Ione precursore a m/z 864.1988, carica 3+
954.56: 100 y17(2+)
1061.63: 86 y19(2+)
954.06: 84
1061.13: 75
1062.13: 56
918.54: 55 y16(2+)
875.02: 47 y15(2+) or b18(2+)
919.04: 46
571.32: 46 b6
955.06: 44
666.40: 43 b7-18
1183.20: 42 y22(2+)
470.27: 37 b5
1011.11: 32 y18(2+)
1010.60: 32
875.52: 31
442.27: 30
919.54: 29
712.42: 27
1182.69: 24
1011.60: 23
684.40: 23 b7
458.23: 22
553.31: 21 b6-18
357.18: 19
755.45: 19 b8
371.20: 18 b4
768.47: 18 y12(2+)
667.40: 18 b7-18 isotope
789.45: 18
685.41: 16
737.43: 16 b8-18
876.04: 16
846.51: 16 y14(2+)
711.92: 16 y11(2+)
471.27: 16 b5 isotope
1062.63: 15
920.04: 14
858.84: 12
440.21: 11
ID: LLSGVTIASGGVLPNIQQVLLK[GG]KK
Confidence in the match: tentative
Other possibilities: LLSGVTIASGGVLPNIQQVLLKK[GG]K (tentative)
Source protein: Histone H2A (P40279)
Position in protein: 111-134
Observed mass: 2589.575 Da

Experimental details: The sample was prepared from Euglena gracilis. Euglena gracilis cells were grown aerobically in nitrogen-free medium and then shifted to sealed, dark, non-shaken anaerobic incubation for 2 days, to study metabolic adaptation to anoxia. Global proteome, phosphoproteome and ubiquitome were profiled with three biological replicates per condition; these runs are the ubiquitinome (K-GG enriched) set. Conditions of this sample: strain: NIES-48; material: cells; treatment: anaerobic (sealed, dark, no shaking, 2 days); medium: nitrogen-free modified Cramer-Myers medium pH 3.5; extract: K-epsilon-GG ubiquitin remnant peptide enrichment; method: timsTOF HT, 60 min gradient, DDA. Digestion: trypsin. Low-resolution MS/MS; allow 0.5 m/z on fragment masses.